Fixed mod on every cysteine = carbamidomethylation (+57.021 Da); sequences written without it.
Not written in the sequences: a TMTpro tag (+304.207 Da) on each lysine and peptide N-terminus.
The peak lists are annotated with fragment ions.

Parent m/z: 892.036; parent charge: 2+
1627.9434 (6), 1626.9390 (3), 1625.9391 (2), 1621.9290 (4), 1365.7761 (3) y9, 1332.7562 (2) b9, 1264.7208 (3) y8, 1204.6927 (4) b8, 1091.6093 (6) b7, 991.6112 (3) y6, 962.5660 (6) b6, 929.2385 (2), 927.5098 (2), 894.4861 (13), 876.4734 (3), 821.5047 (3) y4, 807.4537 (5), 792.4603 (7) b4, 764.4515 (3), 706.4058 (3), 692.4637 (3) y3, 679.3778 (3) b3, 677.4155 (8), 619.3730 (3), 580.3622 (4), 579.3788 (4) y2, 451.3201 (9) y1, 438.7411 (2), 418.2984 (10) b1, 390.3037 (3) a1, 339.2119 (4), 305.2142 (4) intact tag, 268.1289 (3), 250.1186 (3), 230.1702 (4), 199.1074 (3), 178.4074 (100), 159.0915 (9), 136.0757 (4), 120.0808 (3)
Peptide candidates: {"LTCLVAELQK": "very strong, 99%"}
Modified residues: only the fixed ones | Elemental formula: C67[13C]14H141N15[15N]4O22S | Calculated monoisotopic mass: 1782.0570 Da | Matched intensity: 27% | From protein: FYVE and coiled-coil domain-containing protein 1 (FYCO1, Q9BQS8) | Position in protein: 291-300 | Protein's organism: Homo sapiens | Order not fixed by the main ion series: V5-A6

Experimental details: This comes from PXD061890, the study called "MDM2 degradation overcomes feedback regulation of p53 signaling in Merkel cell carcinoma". Origin (species): Homo sapiens. The proteins were cleaved with trypsin. Data were collected with HCD fragmentation on Orbitrap Fusion Lumos.